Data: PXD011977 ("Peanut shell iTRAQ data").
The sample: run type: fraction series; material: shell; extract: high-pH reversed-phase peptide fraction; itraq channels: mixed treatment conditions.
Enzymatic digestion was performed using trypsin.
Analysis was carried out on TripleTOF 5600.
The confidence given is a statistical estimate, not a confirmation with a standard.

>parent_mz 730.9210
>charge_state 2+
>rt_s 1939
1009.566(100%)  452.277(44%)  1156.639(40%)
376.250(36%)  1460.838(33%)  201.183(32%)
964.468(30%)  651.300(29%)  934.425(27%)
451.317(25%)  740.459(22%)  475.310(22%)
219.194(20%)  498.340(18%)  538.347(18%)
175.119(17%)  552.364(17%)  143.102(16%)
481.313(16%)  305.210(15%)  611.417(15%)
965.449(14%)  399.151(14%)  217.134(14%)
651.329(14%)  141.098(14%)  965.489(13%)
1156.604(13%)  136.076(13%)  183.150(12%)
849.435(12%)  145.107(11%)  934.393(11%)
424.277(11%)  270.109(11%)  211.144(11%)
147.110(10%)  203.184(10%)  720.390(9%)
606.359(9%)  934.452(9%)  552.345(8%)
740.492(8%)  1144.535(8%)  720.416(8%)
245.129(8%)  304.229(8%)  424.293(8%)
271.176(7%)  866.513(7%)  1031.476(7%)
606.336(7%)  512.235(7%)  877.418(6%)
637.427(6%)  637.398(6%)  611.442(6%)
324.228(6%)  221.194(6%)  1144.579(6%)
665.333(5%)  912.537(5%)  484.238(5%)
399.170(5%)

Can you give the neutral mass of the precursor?
1459.827 Da, the result of (m/z minus 1.00728) times 2.

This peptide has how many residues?
10 amino acid residues.

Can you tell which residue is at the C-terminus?
Arginine (R)

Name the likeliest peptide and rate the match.
[iTRAQ8plex]-FPGDEIPIIR
Conf.: 0.99
Also possible: -

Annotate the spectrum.
175.119 (y1); 270.109 (int(PGD)); 271.176 (y2-NH3); 305.210 (intact tag); 324.228 (int(IPI)); 399.151 (int(PGDE)); 424.293 (a1); 452.277 (b1); 481.313 (y4-NH3); 498.340 (y4); 512.235 (int(PGDEI)); 606.359 (b3); 611.417 (y5); 740.459 (y6); 1009.566 (y9); 1460.838 (p)

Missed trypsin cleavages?
None present.

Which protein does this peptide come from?
Elongation factor Tu (Ahy_B06g080075, A0A444YGW9), residues 219 to 228 (other genes whose proteins hold it: 1).

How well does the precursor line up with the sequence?
The deviation from the calculated m/z of 730.9244 is -4.6 ppm.

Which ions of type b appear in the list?
b1 and b3.